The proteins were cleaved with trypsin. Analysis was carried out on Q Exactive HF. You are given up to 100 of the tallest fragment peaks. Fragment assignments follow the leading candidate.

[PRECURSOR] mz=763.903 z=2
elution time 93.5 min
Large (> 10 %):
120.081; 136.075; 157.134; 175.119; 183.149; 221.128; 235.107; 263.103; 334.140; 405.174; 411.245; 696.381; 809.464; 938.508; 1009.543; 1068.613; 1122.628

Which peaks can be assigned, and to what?
mz,ion
175.119,y1 +R
411.245,y3 +HV
696.381,y6 +GLD
809.464,y7 +L
938.508,y8 +E
1009.543,y9 +A
1122.628,y10 +L
263.103,b2 +DF
334.140,b3 +A
405.174,b4 +A
235.107,a2
120.081,imm. F

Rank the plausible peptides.
DFAALAELGLDHVR (secure, 99%)

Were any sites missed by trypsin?
Missed cleavages: none.

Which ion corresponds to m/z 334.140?
The ion at m/z 334.140 is b3, corresponding to the first 3 residues (DFA), charge 1+.

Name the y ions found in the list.
y1, y3, y6, y7, y8, y9 and y10.

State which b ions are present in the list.
b2, b3 and b4.